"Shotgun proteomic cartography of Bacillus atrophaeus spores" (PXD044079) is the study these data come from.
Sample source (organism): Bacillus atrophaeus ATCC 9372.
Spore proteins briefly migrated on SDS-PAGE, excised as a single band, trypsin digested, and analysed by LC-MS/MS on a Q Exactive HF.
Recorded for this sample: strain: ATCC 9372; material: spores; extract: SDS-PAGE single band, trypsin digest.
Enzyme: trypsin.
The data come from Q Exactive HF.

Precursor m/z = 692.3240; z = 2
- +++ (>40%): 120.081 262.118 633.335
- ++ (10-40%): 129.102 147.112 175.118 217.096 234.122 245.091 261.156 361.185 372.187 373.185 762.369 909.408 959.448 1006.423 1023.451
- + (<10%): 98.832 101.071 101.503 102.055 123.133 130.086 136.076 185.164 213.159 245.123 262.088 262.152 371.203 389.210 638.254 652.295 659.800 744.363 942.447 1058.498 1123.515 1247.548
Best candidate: FNVNM[Oxidation]EPFQNK - 99%
Molecular formula: C61H90N16O19S; Backbone bonds with an ion: 8 of 10; Source protein: Dipeptide ABC transporter (Dipeptide-binding lipoprotein) (BATR1942_04165, A0ABM5LVM4)
Peak annotations: 147.112 (y(1) +K), 261.156 (y(2) +N), 389.210 (y(3) +Q), 633.335 (y(5) +PF), 762.369 (y(6) +E), 909.408 (y(7) +M[Oxidation]), 1023.451 (y(8) +N), 262.118 (b(2) +FN), 361.185 (b(3) +V), 129.102 (y(1)-H2O), 130.086 (y(1)-NH3), 371.203 (y(3)-H2O), 372.187 (y(3)-NH3), 744.363 (y(6)-H2O), 959.448 (y(8)-CH4SO), 1006.423 (y(8)-NH3), 245.091 (b(2)-NH3), 234.122 (a(2)), 373.185 (internal PFQ), 101.071 (Q immonium), 102.055 (E immonium), 120.081 (F immonium)